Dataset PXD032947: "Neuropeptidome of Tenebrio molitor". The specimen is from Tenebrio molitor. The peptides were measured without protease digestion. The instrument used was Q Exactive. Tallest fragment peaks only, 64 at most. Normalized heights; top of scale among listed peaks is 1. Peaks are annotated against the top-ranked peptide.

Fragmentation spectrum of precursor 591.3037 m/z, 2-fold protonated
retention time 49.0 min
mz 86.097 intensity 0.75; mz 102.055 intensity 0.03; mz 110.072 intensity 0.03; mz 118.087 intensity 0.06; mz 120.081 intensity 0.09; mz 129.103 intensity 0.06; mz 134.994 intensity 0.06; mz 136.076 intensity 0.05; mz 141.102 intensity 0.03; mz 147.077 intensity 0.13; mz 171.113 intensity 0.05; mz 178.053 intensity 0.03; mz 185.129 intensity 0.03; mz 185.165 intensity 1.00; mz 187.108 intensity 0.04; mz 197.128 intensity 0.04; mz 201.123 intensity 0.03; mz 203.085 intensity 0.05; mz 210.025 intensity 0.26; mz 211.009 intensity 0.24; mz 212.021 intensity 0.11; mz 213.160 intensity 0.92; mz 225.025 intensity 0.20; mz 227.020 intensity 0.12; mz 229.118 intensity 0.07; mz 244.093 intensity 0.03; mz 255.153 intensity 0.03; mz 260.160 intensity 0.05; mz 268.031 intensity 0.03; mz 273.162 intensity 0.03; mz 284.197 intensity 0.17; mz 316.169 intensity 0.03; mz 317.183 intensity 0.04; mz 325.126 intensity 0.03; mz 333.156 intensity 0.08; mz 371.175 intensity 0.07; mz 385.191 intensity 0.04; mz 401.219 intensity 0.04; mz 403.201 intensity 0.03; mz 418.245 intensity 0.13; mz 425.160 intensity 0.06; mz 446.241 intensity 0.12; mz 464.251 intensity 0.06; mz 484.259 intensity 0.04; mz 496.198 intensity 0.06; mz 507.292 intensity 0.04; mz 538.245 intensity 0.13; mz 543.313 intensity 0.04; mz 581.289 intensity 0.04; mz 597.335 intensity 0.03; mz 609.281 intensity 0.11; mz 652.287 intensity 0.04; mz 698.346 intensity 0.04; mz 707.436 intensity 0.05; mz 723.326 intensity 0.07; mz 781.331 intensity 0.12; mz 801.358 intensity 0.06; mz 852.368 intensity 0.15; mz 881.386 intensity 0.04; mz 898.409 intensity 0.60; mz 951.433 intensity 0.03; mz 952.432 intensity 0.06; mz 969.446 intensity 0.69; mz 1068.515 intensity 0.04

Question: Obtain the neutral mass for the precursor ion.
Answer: (m/z − 1.00728) × 2 = 1180.593 Da.

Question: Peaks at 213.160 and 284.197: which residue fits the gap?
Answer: Gap 71.037: alanine (A), residue mass 71.037.

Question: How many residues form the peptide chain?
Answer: Number of residues: 11.

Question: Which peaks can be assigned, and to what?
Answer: y1 +V at 118.087 | y6 at 698.346 | y7 +C at 801.358 | y8 +P at 898.409 | y9 +A at 969.446 | y10 +V at 1068.515 | b2 +LV at 213.160 | b3 +A at 284.197 | b5 +PC at 484.259 | y2-H2O at 229.118 | y8-NH3 at 881.386 | y9-H2O at 951.433 | a2 at 185.165 | int. VA at 171.113 | int. NE at 244.093 | int. VAPC at 371.175 | int. PCSH at 425.160 | int. PCSHI at 538.245 | int. PCSHIN at 652.287 | imm. L/I at 86.097 | imm. E at 102.055 | imm. H at 110.072

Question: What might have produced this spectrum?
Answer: LVAPCSHINEV, probability 99%

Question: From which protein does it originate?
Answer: 28 kDa desiccation stress protein (Q27013), residues 215 to 225; it is shared, with other genes numbering 1.